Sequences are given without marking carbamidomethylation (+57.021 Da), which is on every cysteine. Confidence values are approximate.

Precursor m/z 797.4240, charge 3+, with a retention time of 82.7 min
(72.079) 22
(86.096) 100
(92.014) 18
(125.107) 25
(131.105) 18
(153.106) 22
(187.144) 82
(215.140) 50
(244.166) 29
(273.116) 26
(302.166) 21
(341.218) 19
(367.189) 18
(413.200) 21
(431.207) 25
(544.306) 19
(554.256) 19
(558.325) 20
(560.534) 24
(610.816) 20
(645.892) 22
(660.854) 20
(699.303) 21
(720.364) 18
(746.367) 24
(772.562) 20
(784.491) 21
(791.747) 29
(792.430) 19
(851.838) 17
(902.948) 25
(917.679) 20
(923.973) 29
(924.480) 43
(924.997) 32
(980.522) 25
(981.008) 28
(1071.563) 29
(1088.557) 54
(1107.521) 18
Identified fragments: y2 (244.166), y5 (558.325), y7 (784.491), y10 (1071.563), y17 2+ (923.973), y18 2+ (980.522), y20 2+ (1088.557), b2 (215.140), b3 (302.166), b4 (431.207), b5 (544.306), b10 (1107.521), b4-H2O (413.200), a2 (187.144), p-NH3 3+ (791.747), int(VQI) (341.218), imm(V) (72.079), imm(L/I) (86.096), y17 2+ M+1 (924.480)
Call: LTSEIGEQVQIVGDDLLVTNPK and a sodium ion in place of a proton (+21.982 Da), position not fixed by the fragments
Match probability: 0.40

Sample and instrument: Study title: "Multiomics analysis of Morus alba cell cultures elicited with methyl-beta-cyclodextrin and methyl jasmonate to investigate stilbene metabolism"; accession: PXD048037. The sample analysed here came from Morus alba. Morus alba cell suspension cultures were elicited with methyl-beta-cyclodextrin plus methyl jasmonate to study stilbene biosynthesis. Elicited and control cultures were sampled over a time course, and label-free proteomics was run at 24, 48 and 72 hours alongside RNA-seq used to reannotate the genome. The protease here was trypsin. Precursors were fragmented using CID; instrument: 6550 iFunnel Q-TOF LC/MS.